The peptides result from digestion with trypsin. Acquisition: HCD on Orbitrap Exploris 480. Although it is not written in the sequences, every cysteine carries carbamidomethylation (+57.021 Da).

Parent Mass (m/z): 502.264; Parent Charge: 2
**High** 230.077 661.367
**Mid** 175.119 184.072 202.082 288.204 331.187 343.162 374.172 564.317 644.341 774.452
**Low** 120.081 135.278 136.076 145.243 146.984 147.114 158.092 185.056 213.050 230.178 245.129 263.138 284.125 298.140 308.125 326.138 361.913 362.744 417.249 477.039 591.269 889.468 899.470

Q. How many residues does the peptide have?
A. 8 residues in total.

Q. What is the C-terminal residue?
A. It is arginine (R).

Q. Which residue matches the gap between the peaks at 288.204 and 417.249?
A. Observed 129.045, residue mass 129.043, matched to glutamate (E).

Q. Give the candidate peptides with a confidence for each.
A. {"NDIPFELR": "very strong, 99%"}

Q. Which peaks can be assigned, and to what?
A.
* 120.081 = Imm-F
* 158.092 = y1-NH3
* 175.119 = y1
* 202.082 = a2
* 213.050 = b2-NH3
* 230.077 = b2
* 245.129 = int(PF)
* 288.204 = y2
* 326.138 = b3-NH3
* 331.187 = y5^2+
* 343.162 = b3
* 374.172 = int(PFE)
* 417.249 = y3
* 564.317 = y4
* 644.341 = y5-NH3
* 661.367 = y5
* 774.452 = y6

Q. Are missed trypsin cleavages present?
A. No site was missed.

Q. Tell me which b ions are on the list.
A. b2 and b3.

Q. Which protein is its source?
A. Glutathione S-transferase theta-1 (GSTT1, P30711), residues 24 to 31.